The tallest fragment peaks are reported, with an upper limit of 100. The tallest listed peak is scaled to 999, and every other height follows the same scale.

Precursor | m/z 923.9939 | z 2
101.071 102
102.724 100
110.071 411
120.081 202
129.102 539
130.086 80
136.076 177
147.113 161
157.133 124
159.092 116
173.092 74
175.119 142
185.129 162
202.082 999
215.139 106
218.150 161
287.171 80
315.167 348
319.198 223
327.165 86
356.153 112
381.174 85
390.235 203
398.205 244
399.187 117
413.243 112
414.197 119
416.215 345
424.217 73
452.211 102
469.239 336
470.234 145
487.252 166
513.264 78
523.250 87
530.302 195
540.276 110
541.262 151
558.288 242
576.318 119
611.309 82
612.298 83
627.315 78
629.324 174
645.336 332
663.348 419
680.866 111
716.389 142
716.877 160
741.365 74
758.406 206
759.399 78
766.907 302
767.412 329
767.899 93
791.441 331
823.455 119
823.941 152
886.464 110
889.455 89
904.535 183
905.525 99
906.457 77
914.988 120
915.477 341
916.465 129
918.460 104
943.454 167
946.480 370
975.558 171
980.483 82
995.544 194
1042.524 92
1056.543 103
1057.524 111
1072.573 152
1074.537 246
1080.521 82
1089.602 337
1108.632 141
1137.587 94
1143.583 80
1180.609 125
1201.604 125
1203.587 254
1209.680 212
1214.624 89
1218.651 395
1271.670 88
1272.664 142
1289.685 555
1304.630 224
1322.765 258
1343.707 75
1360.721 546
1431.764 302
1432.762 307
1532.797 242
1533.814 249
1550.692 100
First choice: SNITAAAENAIKSWATAK - 0.90
Elemental formula: C80H131N23O27
Theoretical neutral mass: 1845.9585 Da
Intensity explained: 61%
Bond coverage: 16 of 17
From protein: Peptidase M16 domain protein (Amuc_0576, B2UPD6)
Organism: Akkermansia muciniphila
Measured neutral mass: 1845.973 Da
Stretches of unproven order: S1-N2
Fragment annotation:
- y1-H2O+, 129.102
- y1-NH3+, 130.086
- y1+, 147.113
- AI-CO internal, 157.133
- Imm-W, 159.092
- TA internal, 173.092
- AI internal, 185.129
- b2+, 202.082
- IT internal, 215.139
- y2+, 218.150
- a3+, 287.171
- b3+, 315.167
- y3+, 319.198
- y4+, 390.235
- b4-H2O+, 398.205
- b4-NH3+, 399.187
- b4+, 416.215
- b5-H2O+, 469.239
- b5+, 487.252
- b6-H2O+, 540.276
- b6-NH3+, 541.262
- b6+, 558.288
- y5+, 576.318
- b7-H2O+, 611.309
- b7-NH3+, 612.298
- b7+, 629.324
- y6+, 663.348
- y13++, 680.866
- y14++, 716.389
- y15++, 766.907
- y15++ isotope, 767.412
- y7+, 791.441
- y16++, 823.455
- y8+, 904.535
- precursor-H2O++, 914.988
- precursor-NH3++, 915.477
- b10+, 943.454
- y9+, 975.558
- b11+, 1056.543
- y10-NH3+, 1072.573
- y10+, 1089.602
- y11+, 1218.651
- b13+, 1271.670
- y12-NH3+, 1272.664
- y12+, 1289.685
- y13-NH3+, 1343.707
- y13+, 1360.721
- y14+, 1431.764
- y14+ isotope, 1432.762
- y15+, 1532.797

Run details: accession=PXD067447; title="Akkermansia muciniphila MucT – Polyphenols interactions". Biological source: Akkermansia muciniphila ATCC BAA-835. Sample details: strain: MucT (ATCC BAA-835); material: cells; medium: basal medium; treatment: vehicle control; time: 21 h. Proteins were proteolysed with trypsin. Spectra were recorded on Orbitrap Exploris 480 using HCD fragmentation.